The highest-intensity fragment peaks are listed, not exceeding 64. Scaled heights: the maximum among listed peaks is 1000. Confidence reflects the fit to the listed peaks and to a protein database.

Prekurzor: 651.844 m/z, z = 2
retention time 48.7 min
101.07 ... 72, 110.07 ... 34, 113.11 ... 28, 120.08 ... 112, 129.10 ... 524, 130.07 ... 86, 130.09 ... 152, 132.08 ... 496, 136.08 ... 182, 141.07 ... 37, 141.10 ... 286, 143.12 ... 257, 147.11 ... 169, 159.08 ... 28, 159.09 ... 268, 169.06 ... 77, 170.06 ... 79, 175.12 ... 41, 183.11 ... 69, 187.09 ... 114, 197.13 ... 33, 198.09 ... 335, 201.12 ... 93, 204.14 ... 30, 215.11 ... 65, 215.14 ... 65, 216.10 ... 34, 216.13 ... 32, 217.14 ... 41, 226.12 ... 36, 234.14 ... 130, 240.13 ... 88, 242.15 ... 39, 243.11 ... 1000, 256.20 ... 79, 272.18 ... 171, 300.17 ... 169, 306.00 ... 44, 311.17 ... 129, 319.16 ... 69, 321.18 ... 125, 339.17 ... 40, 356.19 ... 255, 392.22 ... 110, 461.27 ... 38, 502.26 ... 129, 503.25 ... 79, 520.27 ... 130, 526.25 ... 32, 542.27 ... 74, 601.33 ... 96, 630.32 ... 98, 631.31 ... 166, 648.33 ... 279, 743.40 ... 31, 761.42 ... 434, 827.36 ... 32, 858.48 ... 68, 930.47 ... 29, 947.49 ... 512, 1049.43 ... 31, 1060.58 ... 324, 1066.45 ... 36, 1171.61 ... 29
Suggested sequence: [+57.0215]-GQLWIQQASSK
Match confidence: moderate, 75%
Other contenders: none of these (very low, 25%)
Annotation: 243.11 b(2); 129.10 y(1)-H2O; 947.49 y(8); 761.42 y(7); 1060.58 y(9); 648.33 y(6); 159.09 Imm-W; 356.19 b(3); 272.18 internal-LW-CO; 300.17 internal-LW; 147.11 y(1); 631.31 y(6)-NH3; 130.09 y(1)-NH3; 520.27 y(5); 234.14 y(2); 502.26 y(5)-H2O; 321.18 y(3); 392.22 y(4); 630.32 y(6)-H2O; 503.25 y(5)-NH3; 542.27 b(4); 101.07 Imm-Q; 215.11 a(2); 339.17 b(3)-NH3; 242.15 internal-QL; 141.07 internal-AS-H2O; 216.13 y(2)-H2O; 743.40 y(7)-H2O; 1171.61 y(10)-NH3; 930.47 y(8)-NH3; 159.08 internal-AS

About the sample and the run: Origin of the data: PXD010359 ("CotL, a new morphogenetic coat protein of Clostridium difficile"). The sample was prepared from Clostridioides difficile 630. Experimental condition: strain: 630; material: spores; extract: total spore proteins, urea 8 M. Proteins were proteolysed with trypsin. Fragmentation by HCD; spectra measured on Q Exactive HF.